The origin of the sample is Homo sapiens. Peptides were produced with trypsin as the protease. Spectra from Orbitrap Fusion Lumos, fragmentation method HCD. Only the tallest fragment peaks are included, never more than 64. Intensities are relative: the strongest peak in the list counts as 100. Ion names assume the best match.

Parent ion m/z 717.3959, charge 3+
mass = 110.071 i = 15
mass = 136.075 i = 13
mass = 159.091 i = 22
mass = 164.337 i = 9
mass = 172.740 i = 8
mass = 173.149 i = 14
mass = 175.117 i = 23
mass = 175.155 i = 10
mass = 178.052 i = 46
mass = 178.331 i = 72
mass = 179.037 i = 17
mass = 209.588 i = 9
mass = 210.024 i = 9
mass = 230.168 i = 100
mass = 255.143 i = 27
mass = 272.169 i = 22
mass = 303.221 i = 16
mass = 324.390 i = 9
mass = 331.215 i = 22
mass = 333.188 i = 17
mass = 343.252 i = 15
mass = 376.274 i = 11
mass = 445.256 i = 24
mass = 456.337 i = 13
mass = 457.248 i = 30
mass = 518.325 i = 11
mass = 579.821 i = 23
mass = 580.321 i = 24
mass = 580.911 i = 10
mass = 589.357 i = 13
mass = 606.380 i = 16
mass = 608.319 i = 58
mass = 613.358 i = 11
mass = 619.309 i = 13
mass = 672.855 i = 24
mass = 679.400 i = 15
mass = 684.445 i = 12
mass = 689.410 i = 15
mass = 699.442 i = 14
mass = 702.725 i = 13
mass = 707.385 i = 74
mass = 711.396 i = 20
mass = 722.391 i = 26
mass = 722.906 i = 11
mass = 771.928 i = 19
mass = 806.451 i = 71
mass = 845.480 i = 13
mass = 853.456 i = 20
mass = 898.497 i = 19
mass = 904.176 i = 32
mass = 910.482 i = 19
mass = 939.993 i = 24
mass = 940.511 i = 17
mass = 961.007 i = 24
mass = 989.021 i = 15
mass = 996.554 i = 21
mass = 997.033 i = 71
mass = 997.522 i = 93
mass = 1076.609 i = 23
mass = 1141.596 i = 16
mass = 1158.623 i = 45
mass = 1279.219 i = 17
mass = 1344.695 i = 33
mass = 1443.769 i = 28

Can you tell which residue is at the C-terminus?
R = arginine.

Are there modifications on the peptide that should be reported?
Yes, a TMT 6/10/11-plex tag on the N-terminus and a TMT 6/10/11-plex tag on K10.

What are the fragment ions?
y1 +R (175.12) | y2 +P (272.17) | y4 +GQ (457.25) | y9 (1158.62) | y9^2+ (579.82) | y10 +W (1344.70) | y10^2+ (672.86) | y11 +V (1443.77) | y11^2+ (722.39) | y12^2+ +V (771.93) | y13^2+ +Y (853.46) | y14^2+ +N (910.48) | b1 +(+229.16)-T (331.22) | b2 +N (445.26) | b3 +Y (608.32) | b4 +V (707.39) | b5 +V (806.45) | b13^2+ (939.99) | y2-NH3 (255.14) | y9-NH3 (1141.60) | a1 (303.22) | a3 (580.32) | precursor-H2O^3+ (711.40) | Y immonium (136.08) | W immonium (159.09) | whole tag (230.17)

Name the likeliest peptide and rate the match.
(+229.16)-TNYVVWGTGK(+229.16)EGQPR
Confidence in the match: 99%
Could also be: nothing close

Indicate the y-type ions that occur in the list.
y1, y2, y4, y9, y10, y11, y12, y13 and y14.

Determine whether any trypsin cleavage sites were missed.
1 missed: after K10.

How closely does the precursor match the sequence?
m/z (calc) = 717.3968; error = -1.3 ppm.